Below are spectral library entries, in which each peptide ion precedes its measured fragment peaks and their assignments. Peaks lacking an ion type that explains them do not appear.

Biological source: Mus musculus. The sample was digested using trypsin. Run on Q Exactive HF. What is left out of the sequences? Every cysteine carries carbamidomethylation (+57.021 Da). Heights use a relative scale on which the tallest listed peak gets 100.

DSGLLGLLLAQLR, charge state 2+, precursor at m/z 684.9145
101.071 : 2 = imm Q
143.118 : 5 = internal GL-CO
157.134 : 4 = internal LA-CO
158.093 : 3 = y1-NH3
171.113 : 3 = internal GL
175.072 : 2 = a2
175.119 : 13 = y1
185.056 : 12 = b2-H2O
185.129 : 2 = internal LA
199.180 : 3 = internal LL-CO
200.104 : 3 = internal AQ
203.066 : 4 = b2
227.176 : 4 = internal LL
242.077 : 42 = b3-H2O
242.151 : 2 = internal QL
258.145 : 7 = internal SGL
260.088 : 23 = b3
271.176 : 4 = y2-NH3
284.197 : 9 = internal GLL
288.203 : 4 = y2
313.189 : 3 = internal LAQ
345.177 : 13 = a4
355.160 : 2 = b4-H2O
373.172 : 12 = b4
397.281 : 3 = internal LLGL
416.262 : 6 = y3
470.272 : 3 = y4-NH3
487.299 : 20 = y4
515.281 : 2 = a6
525.268 : 2 = b6-H2O
543.281 : 3 = b6
583.354 : 2 = y5-NH3
600.384 : 29 = y5
713.468 : 38 = y6
826.552 : 15 = y7
866.547 : 4 = y8-NH3
883.573 : 100 = y8
996.658 : 52 = y9
Posterior probability: 0.99

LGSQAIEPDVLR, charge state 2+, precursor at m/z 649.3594
101.071 : 11 = imm Q
102.055 : 6 = imm E
145.061 : 2 = internal GS
157.133 : 6 = internal AI-CO
171.113 : 15 = b2
175.119 : 23 = y1
185.129 : 5 = internal AI
198.088 : 7 = internal SQ-H2O
200.103 : 6 = internal QA
213.087 : 3 = internal PD
216.098 : 13 = internal SQ
240.135 : 6 = b3-H2O
255.109 : 6 = internal GSQ-H2O
258.145 : 5 = b3
273.118 : 3 = internal GSQ
287.137 : 7 = internal SQA
288.204 : 7 = y2
312.155 : 9 = internal PDV
344.156 : 9 = internal GSQA
368.194 : 3 = b4-H2O
369.176 : 3 = b4-NH3
387.271 : 46 = y3
439.230 : 6 = b5-H2O
457.243 : 3 = b5
582.325 : 10 = y5-NH3
599.351 : 100 = y5
710.383 : 16 = y6-H2O
728.396 : 50 = y6
841.479 : 67 = y7
912.515 : 68 = y8
1023.554 : 5 = y9-NH3
Posterior probability: 0.99

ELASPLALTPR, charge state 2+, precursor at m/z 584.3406
102.056 : 7 = a1
141.066 : 8 = internal AS-H2O
157.133 : 4 = internal LA-CO
159.077 : 8 = internal AS
175.119 : 14 = y1
183.149 : 21 = internal PL-CO
185.129 : 5 = internal LA
211.144 : 12 = internal PL
215.139 : 65 = a2
225.124 : 10 = b2-H2O
243.133 : 18 = b2
255.144 : 14 = y2-NH3
272.171 : 16 = y2
282.181 : 14 = internal PLA
296.160 : 8 = b3-H2O
298.177 : 2 = internal SPL
314.170 : 2 = b3
369.212 : 2 = internal LASP
373.222 : 10 = y3
486.302 : 12 = y4
557.341 : 53 = y5
670.427 : 28 = y6
749.461 : 4 = y7-H2O
767.477 : 100 = y7
854.516 : 26 = y8
925.550 : 36 = y9
Posterior probability: 0.99